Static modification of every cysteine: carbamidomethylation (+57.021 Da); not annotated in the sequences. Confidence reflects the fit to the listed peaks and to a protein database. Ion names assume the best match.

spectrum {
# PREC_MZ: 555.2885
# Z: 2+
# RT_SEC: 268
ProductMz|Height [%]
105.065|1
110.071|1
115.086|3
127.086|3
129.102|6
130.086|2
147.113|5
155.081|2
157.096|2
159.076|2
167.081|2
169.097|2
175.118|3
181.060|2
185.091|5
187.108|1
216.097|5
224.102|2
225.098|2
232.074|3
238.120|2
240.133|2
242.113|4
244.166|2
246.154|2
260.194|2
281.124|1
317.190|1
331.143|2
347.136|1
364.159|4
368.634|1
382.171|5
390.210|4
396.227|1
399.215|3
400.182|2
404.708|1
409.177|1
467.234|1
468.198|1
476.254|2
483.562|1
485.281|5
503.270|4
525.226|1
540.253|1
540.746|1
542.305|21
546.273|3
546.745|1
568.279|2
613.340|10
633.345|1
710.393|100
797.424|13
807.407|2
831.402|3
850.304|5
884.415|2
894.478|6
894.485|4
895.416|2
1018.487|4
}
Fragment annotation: 175.118 y1, 246.154 y2, 317.190 y3, 485.281 y5, 542.305 y6, 613.340 y7, 710.393 y8, 797.424 y9, 399.215 y9++, 894.478 y10, 476.254 y11++, 159.076 b2, 216.097 b3, 400.182 b5, 390.210 y9-H2O++, 382.171 b5-H2O, 127.086 internal-GP-CO, 155.081 internal-GP, 157.096 internal-PS-CO, 167.081 internal-PS-H2O, 169.097 internal-PA, 185.091 internal-PS, 224.102 internal-GPS-H2O, 240.133 internal-PAA, 242.113 internal-GPS
Proposed peptide: TGGPSPAGPAAAR
P(correct): 99%
Modifications: none
Formula: C46H76N16O16
Monoisotopic mass: 1108.5625 Da
Precursor error: -0.1 ppm
Precursor neutral mass: 1108.562 Da

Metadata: The sample was digested using trypsin. The instrument was Orbitrap Fusion Lumos.